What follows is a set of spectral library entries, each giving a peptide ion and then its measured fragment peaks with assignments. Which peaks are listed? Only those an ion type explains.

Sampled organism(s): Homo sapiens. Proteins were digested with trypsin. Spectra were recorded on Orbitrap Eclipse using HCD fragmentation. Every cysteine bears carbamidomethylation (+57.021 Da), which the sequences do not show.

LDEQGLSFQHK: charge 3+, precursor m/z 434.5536
120.080 : 100 = imm(F)
129.102 : 88 = y1-18
147.113 : 24 = y1
201.123 : 44 = a2
229.118 : 22 = b2
266.160 : 23 = y2-18
284.170 : 38 = y2
463.748 : 29 = y8-18(2+)
464.239 : 25 = y8-17(2+)
559.298 : 26 = y4
646.330 : 89 = y5
816.435 : 68 = y7
927.458 : 23 = y8-17
ID confidence: firm, 99%